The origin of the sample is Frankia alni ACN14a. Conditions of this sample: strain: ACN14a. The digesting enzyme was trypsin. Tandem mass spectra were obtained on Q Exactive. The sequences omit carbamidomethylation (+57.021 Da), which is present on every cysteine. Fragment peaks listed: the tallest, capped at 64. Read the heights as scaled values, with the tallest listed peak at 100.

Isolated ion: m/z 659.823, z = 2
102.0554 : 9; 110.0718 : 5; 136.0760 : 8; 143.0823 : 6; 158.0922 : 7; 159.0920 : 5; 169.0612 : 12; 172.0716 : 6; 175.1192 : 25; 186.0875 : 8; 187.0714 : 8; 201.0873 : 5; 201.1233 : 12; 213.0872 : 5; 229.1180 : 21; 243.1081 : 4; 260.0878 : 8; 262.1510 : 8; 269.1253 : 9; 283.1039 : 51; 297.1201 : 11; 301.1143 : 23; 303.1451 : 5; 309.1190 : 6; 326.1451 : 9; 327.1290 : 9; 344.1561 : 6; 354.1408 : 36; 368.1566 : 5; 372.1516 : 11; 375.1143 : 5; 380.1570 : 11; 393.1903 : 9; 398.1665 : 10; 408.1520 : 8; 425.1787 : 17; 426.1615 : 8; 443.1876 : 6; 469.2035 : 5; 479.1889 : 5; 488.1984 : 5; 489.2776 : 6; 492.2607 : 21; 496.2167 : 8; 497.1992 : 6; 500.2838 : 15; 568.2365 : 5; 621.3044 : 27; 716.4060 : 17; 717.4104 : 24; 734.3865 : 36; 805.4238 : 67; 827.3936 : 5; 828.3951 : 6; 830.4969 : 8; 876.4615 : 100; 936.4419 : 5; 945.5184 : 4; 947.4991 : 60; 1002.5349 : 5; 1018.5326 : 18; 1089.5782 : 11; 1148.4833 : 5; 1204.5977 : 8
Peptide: EGNAAAALEVMSR
Confidence in the match: 99%
Not ruled out: nothing close
Elemental formula: C53H91N17O20S
Calculated mass: 1317.6347 Da
Intensity explained: 72%
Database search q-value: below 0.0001
From protein: Serine/threonine protein phosphatase (FRAAL0280, Q0RTY8)
Species: Frankia alni
Precursor neutral mass: 1317.631 Da
Annotation: {"y1": 175.1192, "y2": 262.1510, "y3": 393.1903, "y4": 492.2607, "y5": 621.3044, "y6": 734.3865, "y7": 805.4238, "y8": 876.4615, "y9": 947.4991, "y10": 1018.5326, "b2": 187.0714, "b3": 301.1143, "b4": 372.1516, "b5": 443.1876, "b9": 827.3936, "y1-17": 158.0922, "b2-18": 169.0612, "b3-18": 283.1039, "b4-18": 354.1408, "b5-18": 425.1787, "b5-17": 426.1615, "b6-18": 496.2167, "b6-17": 497.1992, "b7-17": 568.2365, "a1": 102.0554, "a4": 344.1561, "internal AA": 143.0823, "internal GN": 172.0716, "internal NA": 186.0875, "internal EV-28": 201.1233, "internal EV": 229.1180, "internal GNA": 243.1081}